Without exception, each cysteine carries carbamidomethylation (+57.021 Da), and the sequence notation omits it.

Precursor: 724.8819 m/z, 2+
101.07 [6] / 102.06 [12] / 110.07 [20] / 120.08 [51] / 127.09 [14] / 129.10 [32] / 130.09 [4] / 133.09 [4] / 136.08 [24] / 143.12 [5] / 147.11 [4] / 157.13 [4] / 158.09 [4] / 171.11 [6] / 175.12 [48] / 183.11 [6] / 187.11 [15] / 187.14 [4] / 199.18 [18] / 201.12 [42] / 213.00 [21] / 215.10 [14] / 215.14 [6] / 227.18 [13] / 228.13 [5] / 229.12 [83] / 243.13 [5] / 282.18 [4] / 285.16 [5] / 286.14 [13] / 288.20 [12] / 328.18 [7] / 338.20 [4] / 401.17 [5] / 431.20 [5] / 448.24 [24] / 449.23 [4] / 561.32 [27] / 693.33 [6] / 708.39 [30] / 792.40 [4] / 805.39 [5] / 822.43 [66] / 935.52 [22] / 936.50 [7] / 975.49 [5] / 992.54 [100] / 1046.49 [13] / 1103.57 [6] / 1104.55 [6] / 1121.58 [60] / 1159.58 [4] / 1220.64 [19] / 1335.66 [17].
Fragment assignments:
imm. E 102.06
imm. F 120.08
internal GL-CO 143.12
y1-NH3 158.09
internal GL 171.11
y1 175.12
internal DV-CO 187.11
a2 201.12
internal DV 215.10
internal LN 228.13
b2 229.12
internal GLN 285.16
internal VEG 286.14
y2 288.20
b3 328.18
internal DVEG 401.17
y3-NH3 431.20
y3 448.24
y4 561.32
y5 708.39
y6-NH3 805.39
y6 822.43
y7 935.52
y8 992.54
y9-H2O 1103.57
y9-NH3 1104.55
y9 1121.58
y10 1220.64
y11 1335.66
Proposed peptides:
1. IDVEGLNFLCLR: high, 99%
Theoretical neutral mass: 1447.7493 Da; Bonds covered: 11 of 11; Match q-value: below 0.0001; Neutral mass: 1447.749 Da; Residues the ladder does not order: none

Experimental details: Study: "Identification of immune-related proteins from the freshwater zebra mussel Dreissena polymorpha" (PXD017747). organism=Dreissena polymorpha. Protein digestion was performed with trypsin. The mass spectrometer was Q Exactive HF.